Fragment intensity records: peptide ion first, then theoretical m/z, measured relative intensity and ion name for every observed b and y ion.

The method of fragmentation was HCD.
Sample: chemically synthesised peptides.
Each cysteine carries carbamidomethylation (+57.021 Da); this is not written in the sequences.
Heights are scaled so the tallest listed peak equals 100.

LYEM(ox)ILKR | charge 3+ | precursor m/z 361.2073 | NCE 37
175.12 100 y1
208.65 2 y3++
265.19 5 y4++
277.15 3 b2
303.21 52 y2
338.71 7 y5++
403.23 3 y6++
406.20 2 b3
416.30 83 y3
529.38 78 y4
676.42 15 y5
805.46 8 y6

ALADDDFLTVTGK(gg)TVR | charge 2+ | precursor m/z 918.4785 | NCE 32
175.12 9 y1
185.13 27 b2
256.17 7 b3
274.19 4 y2
371.19 5 b4
375.24 9 y3
486.22 4 b5
601.25 6 b6
617.37 5 y4
674.39 27 y5
748.31 6 b7
775.44 60 y6
874.51 40 y7
975.56 100 y8
1088.64 53 y9
1235.71 23 y10
1350.74 12 y11
1465.76 7 y12
1580.79 7 y13
1651.83 6 y14

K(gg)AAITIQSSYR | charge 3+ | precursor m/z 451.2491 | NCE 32
175.12 25 y1
256.63 2 y4++
314.18 9 b2
338.18 11 y2
385.22 27 b3
425.21 24 y3
498.30 25 b4
512.25 100 y4
599.35 64 b5
640.30 94 y5
712.44 11 b6
753.39 11 y6
854.44 5 y7

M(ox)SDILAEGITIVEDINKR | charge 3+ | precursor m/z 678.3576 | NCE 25
235.07 23 b2
350.10 22 b3
437.24 2 y7++
463.19 22 b4
493.79 2 y8++
544.31 5 y9++
576.27 10 b5
629.36 15 y11++
645.37 3 y5
647.31 3 b6
693.88 23 y12++
729.40 85 y13++
774.41 7 y6
785.94 100 y14++
842.49 32 y15++
873.48 10 y7
900.00 40 y16++
943.52 20 y17++
986.56 3 y8
1087.61 7 y9
1257.72 2 y11

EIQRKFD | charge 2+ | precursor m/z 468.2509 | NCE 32
134.04 7 y1
243.13 11 b2
281.11 27 y2
328.20 6 b5++
347.19 9 y5++
401.73 46 b6++
403.73 31 y6++
409.21 12 y3
527.29 9 b4
565.31 27 y4
655.39 37 b5
693.37 100 y5
802.46 4 b6
806.45 11 y6

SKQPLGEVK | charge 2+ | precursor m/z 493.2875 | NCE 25
147.11 9 y1
216.13 53 b2
246.18 12 y2
344.19 38 b3
385.72 1 y7++
432.25 6 y4
441.25 1 b4
449.77 5 y8++
545.33 3 y5
554.33 2 b5
642.38 100 y6
740.39 8 b7
770.44 37 y7
839.46 5 b8

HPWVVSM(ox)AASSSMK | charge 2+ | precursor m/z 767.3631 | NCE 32
147.11 17 y1
235.12 100 b2
278.15 13 y2
365.19 11 y3
421.20 4 b3
427.20 2 b7++
452.22 8 y4
462.72 4 b8++
498.24 3 b9++
520.27 4 b4
539.25 11 y5
610.29 8 y6
619.34 3 b5
650.31 1 y12++
681.32 8 y7
698.83 11 y13++
828.36 4 y8
853.40 2 b7
915.39 11 y9
924.44 2 b8
995.48 2 b9
1014.46 13 y10
1113.53 14 y11
1169.54 1 b11
1299.61 11 y12
1396.66 6 y13

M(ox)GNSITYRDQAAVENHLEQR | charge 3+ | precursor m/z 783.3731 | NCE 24
303.18 50 y2
627.28 50 b11++
662.80 50 b12++
915.45 100 y15++
925.45 50 y7
1015.51 100 y17++
1023.47 50 b18++